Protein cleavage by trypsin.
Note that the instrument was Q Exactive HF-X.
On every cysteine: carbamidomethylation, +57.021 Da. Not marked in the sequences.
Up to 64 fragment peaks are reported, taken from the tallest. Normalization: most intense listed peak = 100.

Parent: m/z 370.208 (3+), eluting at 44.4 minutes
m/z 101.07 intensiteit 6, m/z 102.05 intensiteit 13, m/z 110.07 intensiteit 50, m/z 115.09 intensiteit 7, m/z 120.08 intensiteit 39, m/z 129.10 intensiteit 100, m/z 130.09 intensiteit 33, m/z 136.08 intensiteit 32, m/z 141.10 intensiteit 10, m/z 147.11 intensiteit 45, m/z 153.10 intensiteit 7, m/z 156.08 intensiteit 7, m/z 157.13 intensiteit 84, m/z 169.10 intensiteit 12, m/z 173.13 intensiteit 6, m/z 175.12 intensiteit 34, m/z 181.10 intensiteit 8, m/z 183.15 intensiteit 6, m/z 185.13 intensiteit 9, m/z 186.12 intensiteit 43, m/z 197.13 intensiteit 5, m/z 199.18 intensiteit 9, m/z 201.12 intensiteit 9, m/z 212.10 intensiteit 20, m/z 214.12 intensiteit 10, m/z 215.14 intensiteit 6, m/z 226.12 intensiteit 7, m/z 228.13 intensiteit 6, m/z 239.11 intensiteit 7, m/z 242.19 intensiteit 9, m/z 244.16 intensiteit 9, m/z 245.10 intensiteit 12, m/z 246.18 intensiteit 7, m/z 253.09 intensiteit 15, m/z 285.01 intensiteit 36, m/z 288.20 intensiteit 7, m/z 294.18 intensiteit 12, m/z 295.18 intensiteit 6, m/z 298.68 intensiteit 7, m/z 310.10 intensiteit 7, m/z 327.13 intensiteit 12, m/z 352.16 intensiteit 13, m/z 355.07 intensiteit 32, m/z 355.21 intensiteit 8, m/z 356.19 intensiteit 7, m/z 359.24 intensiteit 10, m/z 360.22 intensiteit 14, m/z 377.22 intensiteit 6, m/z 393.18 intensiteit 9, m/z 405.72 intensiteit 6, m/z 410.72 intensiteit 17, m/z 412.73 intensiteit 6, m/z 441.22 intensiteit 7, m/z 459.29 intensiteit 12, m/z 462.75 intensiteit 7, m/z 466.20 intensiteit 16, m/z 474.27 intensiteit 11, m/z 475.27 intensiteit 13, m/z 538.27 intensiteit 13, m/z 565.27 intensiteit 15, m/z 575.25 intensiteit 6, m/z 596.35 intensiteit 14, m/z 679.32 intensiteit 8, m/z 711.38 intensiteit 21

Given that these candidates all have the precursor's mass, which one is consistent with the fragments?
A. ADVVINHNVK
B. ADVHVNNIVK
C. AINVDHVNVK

Best fit: C
Ion matches (b and y): 3 for A, 4 for B and 11 for C.

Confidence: 99%
Peak labels: 110.07 [immonium H]; 129.10 [y1-H2O]; 130.09 [y1-NH3]; 147.11 [y1]; 157.13 [a2]; 185.13 [b2]; 246.18 [y2]; 298.68 [y5^2]; 352.16 [int. VDH]; 356.19 [y6^2]; 360.22 [y3]; 405.72 [y7^2]; 459.29 [y4]; 462.75 [y8^2]; 466.20 [int. NVDH]; 596.35 [y5]; 711.38 [y6]